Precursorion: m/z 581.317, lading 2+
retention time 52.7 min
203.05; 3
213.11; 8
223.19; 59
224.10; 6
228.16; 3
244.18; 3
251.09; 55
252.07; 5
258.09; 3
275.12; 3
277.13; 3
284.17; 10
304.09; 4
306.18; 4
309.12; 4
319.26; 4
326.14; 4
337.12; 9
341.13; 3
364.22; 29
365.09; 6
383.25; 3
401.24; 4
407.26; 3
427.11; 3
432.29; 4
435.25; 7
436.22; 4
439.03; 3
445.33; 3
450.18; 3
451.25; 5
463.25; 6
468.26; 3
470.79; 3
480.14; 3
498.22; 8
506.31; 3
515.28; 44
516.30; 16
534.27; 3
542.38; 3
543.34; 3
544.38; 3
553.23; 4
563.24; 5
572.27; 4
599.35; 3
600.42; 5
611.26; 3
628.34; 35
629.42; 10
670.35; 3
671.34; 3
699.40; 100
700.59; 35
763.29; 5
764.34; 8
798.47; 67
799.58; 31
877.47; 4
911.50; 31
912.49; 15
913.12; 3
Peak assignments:
y2: 304.09
y4: 515.28
y5: 628.34
y6: 699.40
y7: 798.47
y8: 911.50
b2: 251.09
b3: 364.22
b4: 463.25
b5: 534.27
y3-NH3: 401.24
y4-NH3: 498.22
b4-H2O: 445.33
a2: 223.19
a4: 435.25
a5: 506.31
b3 isotope: 365.09
y6 isotope: 700.59
y7 isotope: 799.58
y8 isotope: 912.49
Best match: SYLVALPNER - near certain, 99%
Modifications: none; Explained intensity: 74%; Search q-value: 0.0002; Source protein: AT4g30010/F6G3_40 (At4g30010, Q9SZV4); Location: 66-75; Neutral mass: 1160.619 Da; Termini: one end was not made by the enzyme; Residues the ladder does not order: S1-Y2, P7-N8, E9-R10

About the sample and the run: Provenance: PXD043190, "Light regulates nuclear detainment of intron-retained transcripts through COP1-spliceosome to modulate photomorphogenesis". Biological source: Arabidopsis thaliana. Experimental condition: genotype: DCS6 overexpression (YFP tag); treatment: immunoprecipitation bait DCS6 (YFP tag). Cleaved with trypsin. Measured on Orbitrap Fusion (HCD). Fragment tolerance: 0.5 m/z.